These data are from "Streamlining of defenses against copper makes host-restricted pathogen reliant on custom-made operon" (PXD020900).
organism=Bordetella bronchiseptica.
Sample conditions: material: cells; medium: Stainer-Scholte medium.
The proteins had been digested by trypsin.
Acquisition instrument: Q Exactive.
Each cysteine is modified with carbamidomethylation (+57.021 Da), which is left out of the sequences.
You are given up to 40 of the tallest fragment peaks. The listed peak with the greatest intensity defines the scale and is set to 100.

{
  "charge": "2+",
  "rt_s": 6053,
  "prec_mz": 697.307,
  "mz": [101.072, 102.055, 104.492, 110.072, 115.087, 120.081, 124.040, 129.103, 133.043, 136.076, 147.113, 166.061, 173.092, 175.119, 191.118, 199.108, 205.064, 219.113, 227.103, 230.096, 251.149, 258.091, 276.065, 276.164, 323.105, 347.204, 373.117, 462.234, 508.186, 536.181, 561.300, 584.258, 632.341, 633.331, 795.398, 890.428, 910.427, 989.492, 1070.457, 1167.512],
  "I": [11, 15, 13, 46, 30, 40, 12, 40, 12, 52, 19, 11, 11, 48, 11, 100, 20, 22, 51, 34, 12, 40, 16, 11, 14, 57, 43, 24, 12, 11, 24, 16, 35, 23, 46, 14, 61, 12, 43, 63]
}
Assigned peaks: 199.108 = a2, 1167.512 = y10, 910.427 = y8, 347.204 = y3, 136.076 = Imm-Y, 227.103 = b2, 175.119 = y1, 795.398 = y7, 373.117 = int PCD, 1070.457 = y9, 258.091 = int PC, 632.341 = y6, 230.096 = int PC-CO, 462.234 = y4, 561.300 = y5, 584.258 = y10²⁺, 276.065 = int CD, 102.055 = Imm-E, 133.043 = Imm-C(cam), 276.164 = y2, 536.181 = int PCDY, 173.092 = int AT
Possible sequences:
* PEPCDYAVDATR (near certain, 99%)
Modifications: only the fixed ones | Chemical formula: C58H88N16O22S | Calculated mass: 1392.5980 Da | Explained intensity: 69% | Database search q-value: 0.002 | Protein match: Carbamoyl phosphate synthase small chain (carA, A0ABR4R9T1) | Order not shown by the fragments: P1-E2